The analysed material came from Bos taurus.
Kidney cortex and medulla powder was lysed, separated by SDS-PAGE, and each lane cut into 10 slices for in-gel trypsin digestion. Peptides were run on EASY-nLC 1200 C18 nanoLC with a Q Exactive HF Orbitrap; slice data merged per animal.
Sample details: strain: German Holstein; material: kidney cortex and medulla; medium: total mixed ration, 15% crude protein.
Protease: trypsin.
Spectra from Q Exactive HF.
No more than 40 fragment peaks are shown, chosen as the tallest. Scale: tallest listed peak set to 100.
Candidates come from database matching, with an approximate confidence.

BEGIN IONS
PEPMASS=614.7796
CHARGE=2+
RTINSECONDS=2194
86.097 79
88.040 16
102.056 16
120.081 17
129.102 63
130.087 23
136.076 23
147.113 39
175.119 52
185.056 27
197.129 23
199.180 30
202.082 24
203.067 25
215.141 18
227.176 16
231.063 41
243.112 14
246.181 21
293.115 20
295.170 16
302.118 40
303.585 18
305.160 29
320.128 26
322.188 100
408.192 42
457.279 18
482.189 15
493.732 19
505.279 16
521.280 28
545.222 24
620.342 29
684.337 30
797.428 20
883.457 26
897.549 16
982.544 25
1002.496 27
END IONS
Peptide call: DDSNLYINM(ox)K
Confidence: 99%
Mass error: +0.4 ppm | Matched intensity: 43% | Bonds covered: 6 of 9 | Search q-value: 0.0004 | Protein's organism: Bos taurus | Observed mass: 1227.545 Da
Assignments: y1 = 147.113, y3 = 408.192, y4 = 521.280, y5 = 684.337, y6 = 797.428, b2 = 231.063, b5 = 545.222, y1-H2O = 129.102, y1-NH3 = 130.087, y4-CH4SO = 457.279, y5-CH4SO = 620.342, a1 = 88.040, a2 = 203.067, Imm-L/I = 86.097, Imm-Y = 136.076